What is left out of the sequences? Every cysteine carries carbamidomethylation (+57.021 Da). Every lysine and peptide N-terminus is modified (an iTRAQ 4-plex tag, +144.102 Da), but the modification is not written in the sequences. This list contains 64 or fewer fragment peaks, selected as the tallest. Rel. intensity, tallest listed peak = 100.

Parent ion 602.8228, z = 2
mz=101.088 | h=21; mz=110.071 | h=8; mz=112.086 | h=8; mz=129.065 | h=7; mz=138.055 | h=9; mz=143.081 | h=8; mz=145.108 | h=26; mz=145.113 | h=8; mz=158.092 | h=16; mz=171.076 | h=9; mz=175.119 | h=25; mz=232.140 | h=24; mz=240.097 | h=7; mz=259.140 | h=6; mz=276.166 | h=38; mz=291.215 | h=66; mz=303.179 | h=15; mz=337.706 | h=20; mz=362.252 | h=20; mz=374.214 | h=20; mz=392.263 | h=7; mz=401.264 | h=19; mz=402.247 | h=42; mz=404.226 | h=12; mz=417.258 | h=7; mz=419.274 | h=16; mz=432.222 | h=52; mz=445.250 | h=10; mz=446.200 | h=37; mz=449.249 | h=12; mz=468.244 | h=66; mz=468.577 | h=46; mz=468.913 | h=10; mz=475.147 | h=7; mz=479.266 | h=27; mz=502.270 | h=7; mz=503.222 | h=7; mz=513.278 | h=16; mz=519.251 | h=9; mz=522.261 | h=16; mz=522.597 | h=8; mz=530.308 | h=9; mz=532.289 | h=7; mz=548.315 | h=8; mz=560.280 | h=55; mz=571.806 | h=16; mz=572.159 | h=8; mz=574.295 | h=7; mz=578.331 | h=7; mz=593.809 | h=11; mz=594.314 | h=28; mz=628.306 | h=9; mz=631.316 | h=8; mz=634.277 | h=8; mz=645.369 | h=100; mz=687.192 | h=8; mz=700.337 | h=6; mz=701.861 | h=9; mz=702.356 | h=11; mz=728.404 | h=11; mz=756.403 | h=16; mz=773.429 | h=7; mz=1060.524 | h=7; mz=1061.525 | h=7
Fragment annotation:
ion	m/z
y1+	291.215
y2+	419.274
y3+	548.315
y4+	645.369
y5+	773.429
b1+	232.140
b2+	303.179
b3+	432.222
b4+	560.280
y2-H2O+	401.264
y2-NH3+	402.247
y3-H2O+	530.308
y5-NH3+	756.403
a3+	404.226
a4+	532.289
parent-NH3++	594.314
whole tag	145.108
Proposed peptide: SAEQPEQK [0.99]
Molecular formula: C45[13C]6H85N13[15N]2O18; Calculated monoisotopic mass: 1203.6339 Da; Bond coverage: 7 of 7; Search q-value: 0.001; From protein: A-kinase anchor protein 12 (AKAP12, Q02952); Species: Homo sapiens; Precursor neutral mass: 1203.631 Da

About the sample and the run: Organism: Homo sapiens. The sample: material: brain vessel tissue; groups in itraq mix: control and three intracranial aneurysm subgroups (pooled). For digestion, trypsin was used. The instrument was LTQ Orbitrap, and the fragmentation method was HCD.